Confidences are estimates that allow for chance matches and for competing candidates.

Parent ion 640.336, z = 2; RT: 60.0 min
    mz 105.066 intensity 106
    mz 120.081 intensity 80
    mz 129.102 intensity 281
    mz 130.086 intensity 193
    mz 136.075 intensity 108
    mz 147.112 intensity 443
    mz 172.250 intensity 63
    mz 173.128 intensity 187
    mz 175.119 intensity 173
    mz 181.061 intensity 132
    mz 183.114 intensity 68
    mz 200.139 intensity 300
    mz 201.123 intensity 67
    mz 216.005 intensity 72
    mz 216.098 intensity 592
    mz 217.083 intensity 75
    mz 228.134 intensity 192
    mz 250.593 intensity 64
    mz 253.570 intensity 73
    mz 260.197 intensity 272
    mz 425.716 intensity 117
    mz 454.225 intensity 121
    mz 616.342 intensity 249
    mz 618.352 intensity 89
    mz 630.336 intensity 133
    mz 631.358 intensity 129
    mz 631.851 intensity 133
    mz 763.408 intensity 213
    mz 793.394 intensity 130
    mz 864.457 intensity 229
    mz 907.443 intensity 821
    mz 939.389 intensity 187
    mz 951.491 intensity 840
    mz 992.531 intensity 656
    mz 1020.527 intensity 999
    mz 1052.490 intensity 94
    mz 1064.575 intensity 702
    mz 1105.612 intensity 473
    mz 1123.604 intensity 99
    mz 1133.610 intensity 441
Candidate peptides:
- SQISTFALAADR - very high
Elemental formula: C55H90N16O19; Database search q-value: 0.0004; Taxon: Toxoplasma gondii; Stretches of unproven order: S1-Q2, A7-D11
Interpreted peaks:
    mz 105.066 intensity 106 "?"
    mz 120.081 intensity 80 "imm(F)"
    mz 129.102 intensity 281 "?"
    mz 130.086 intensity 193 "?"
    mz 136.075 intensity 108 "?"
    mz 147.112 intensity 443 "?"
    mz 172.250 intensity 63 "?"
    mz 173.128 intensity 187 "?"
    mz 175.119 intensity 173 "y1+"
    mz 181.061 intensity 132 "?"
    mz 183.114 intensity 68 "?"
    mz 200.139 intensity 300 "?"
    mz 201.123 intensity 67 "?"
    mz 216.005 intensity 72 "?"
    mz 216.098 intensity 592 "b2+"
    mz 217.083 intensity 75 "?"
    mz 228.134 intensity 192 "?"
    mz 250.593 intensity 64 "?"
    mz 253.570 intensity 73 "?"
    mz 260.197 intensity 272 "?"
    mz 425.716 intensity 117 "?"
    mz 454.225 intensity 121 "?"
    mz 616.342 intensity 249 "y6+"
    mz 618.352 intensity 89 "?"
    mz 630.336 intensity 133 "?"
    mz 631.358 intensity 129 "?"
    mz 631.851 intensity 133 "?"
    mz 763.408 intensity 213 "y7+"
    mz 793.394 intensity 130 "?"
    mz 864.457 intensity 229 "y8+"
    mz 907.443 intensity 821 "?"
    mz 939.389 intensity 187 "?"
    mz 951.491 intensity 840 "y9+"
    mz 992.531 intensity 656 "?"
    mz 1020.527 intensity 999 "?"
    mz 1052.490 intensity 94 "?"
    mz 1064.575 intensity 702 "y10+"
    mz 1105.612 intensity 473 "?"
    mz 1123.604 intensity 99 "?"
    mz 1133.610 intensity 441 "?"

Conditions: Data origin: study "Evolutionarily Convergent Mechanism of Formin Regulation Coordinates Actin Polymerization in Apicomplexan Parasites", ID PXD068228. Material from Toxoplasma gondii ME49 was analysed. The sample: strain: ME49; extract: in-gel tryptic digest. The enzyme used for digestion was trypsin. Mass spectrometer: Orbitrap Eclipse.